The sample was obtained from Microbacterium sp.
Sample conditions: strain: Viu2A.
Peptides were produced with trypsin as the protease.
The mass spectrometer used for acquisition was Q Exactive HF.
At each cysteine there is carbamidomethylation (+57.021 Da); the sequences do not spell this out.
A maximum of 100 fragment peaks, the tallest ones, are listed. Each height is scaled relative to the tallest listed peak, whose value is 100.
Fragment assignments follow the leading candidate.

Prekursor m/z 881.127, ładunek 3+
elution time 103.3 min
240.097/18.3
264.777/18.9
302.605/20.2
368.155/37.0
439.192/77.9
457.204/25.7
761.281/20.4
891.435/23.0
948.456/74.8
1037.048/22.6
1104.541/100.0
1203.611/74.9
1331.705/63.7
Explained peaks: 891.435: y8, 948.456: y9 +G, 1104.541: y11 +GV, 1203.611: y12 +V, 1331.705: y13 +K, 457.204: b5, 240.097: b3-18, 368.155: b4-18, 439.192: b5-18
Interpretation: EGAQALIDAGVDAVKVGVGPGSICTTR (confidence 0.60)
Observed mass: 2640.359 Da